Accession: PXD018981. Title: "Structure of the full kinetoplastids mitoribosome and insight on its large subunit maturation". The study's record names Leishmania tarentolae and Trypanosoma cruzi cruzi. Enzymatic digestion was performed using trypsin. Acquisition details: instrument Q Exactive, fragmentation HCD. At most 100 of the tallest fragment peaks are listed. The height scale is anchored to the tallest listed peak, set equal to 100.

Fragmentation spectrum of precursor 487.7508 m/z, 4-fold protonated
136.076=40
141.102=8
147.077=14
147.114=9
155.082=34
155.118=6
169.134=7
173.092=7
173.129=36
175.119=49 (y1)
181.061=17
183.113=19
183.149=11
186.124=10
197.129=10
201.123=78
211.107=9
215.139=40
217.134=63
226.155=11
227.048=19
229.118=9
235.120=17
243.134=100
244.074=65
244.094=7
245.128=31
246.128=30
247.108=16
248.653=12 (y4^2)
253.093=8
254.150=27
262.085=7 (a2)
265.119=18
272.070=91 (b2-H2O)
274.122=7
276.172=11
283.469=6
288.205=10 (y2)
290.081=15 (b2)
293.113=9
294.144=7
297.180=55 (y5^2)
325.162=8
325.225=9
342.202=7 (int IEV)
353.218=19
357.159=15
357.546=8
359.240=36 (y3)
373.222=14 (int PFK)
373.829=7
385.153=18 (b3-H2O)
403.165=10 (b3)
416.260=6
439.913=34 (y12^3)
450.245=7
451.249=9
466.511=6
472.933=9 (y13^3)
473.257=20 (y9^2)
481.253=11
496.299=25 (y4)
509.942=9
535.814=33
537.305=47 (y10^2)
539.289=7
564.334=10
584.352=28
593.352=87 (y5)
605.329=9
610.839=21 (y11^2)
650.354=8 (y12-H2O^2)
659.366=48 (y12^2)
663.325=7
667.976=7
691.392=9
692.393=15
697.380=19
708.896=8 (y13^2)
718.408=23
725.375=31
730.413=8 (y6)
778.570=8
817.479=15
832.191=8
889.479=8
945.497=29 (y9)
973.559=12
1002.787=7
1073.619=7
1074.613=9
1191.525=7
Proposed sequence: EC[Carbamidomethyl]IEVPFKGGTHPHAIR
Match confidence: 99%
Other candidates: none
Modifications: carbamidomethylation on C2
Molecular formula: C86H134N26O24S
Precursor error: -2.3 ppm
Intensity explained: 36%
Cleavages seen: 13 of 16
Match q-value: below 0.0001
Protein match: Uncharacterized protein (LtaPh_1912651, A0A640KEC3)
Residues: 619-635
Precursor neutral mass: 1946.974 Da
Order not fixed by the main ion series: E1-C2, G9-T11